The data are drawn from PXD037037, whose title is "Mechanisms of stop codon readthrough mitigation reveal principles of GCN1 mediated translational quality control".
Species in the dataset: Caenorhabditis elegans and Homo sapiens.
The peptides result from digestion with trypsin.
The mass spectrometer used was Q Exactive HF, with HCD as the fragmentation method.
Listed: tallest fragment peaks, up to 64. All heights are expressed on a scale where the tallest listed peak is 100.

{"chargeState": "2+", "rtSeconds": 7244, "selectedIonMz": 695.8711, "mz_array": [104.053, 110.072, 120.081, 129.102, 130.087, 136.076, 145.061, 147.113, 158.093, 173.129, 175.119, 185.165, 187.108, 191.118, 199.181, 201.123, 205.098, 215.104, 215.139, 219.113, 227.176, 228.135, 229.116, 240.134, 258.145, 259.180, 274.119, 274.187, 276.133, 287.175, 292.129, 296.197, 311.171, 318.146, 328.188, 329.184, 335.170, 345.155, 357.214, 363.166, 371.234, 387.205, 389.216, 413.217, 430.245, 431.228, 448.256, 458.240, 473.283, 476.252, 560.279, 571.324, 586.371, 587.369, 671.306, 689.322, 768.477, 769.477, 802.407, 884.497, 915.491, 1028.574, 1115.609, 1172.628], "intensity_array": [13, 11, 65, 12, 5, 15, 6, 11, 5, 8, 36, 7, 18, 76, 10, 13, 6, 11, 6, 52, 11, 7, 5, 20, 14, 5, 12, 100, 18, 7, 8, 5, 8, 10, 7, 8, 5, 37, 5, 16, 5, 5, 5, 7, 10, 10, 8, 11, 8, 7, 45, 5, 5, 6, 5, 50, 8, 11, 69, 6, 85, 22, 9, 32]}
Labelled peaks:
120.081 immonium F
145.061 GS internal
158.093 y1-NH3
173.129 SI-CO internal
175.119 y1
187.108 DV-CO internal
191.118 a2
199.181 IL-CO internal
201.123 SI internal
205.098 FG internal
215.104 DV internal
219.113 b2
227.176 IL internal
240.134 GSI-H2O internal
258.145 GSI internal
274.119 FGS-H2O internal
274.187 y2
276.133 b3
292.129 FGS internal
335.170 a4
345.155 b4-H2O
363.166 b4
389.216 y3
448.256 a5
476.252 b5
560.279 y5
571.324 b6-H2O
671.306 y6-H2O
689.322 y6
802.407 y7
915.491 y8
1028.574 y9
1115.609 y10
1172.628 y11
Candidate: AFGSILLEGNDVR
Est. probability: 99%
PTMs: none; Error: +1.7 ppm; Matched intensity: 79%; From protein: Probable 2-oxoadipate dehydrogenase complex component E1 homolog (ogdh-2, Q23629); Protein positions: 568-580; Organism: Caenorhabditis elegans; Neutral mass: 1389.728 Da